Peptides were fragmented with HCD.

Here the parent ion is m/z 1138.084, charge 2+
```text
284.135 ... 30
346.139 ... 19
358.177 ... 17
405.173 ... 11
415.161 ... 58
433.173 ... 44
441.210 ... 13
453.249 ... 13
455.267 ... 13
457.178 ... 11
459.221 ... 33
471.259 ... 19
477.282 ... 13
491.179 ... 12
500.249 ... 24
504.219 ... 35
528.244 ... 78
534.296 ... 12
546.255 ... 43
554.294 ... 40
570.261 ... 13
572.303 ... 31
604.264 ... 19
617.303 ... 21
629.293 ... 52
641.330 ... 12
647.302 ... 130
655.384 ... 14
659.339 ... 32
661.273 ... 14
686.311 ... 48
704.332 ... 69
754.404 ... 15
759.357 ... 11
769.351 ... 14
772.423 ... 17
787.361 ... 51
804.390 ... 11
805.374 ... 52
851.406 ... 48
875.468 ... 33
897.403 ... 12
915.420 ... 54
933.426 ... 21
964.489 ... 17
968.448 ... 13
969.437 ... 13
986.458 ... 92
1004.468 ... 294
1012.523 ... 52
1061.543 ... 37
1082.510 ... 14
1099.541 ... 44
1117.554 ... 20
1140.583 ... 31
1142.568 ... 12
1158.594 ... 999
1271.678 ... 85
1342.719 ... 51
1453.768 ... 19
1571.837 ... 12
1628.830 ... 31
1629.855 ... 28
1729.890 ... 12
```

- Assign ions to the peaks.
  284.135 -> y2, 346.139 -> b3, 415.161 -> b4-H2O, 433.173 -> b4, 455.267 -> int(PPLF), 504.219 -> y4, 528.244 -> b5-H2O, 546.255 -> b5, 617.303 -> y5, 629.293 -> b6-H2O, 647.302 -> b6, 655.384 -> int(PPLFSL), 686.311 -> b7-H2O, 704.332 -> b7, 787.361 -> b8-H2O, 805.374 -> b8, 851.406 -> y7, 915.420 -> b9-H2O, 933.426 -> b9, 964.489 -> y8, 986.458 -> b10-H2O, 1004.468 -> b10, 1061.543 -> y9, 1099.541 -> b11-H2O, 1117.554 -> b11, 1140.583 -> y10-H2O, 1158.594 -> y10, 1271.678 -> y11, 1342.719 -> y12, 1628.830 -> y15, 1729.890 -> y16

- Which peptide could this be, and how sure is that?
  [-17.0265]-QYASLTGTQALPPLFSLGYHQ - 90%

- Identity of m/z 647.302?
  mz=647.302; ion=b6; description=the first 6 residues (QYASLT), charge 1+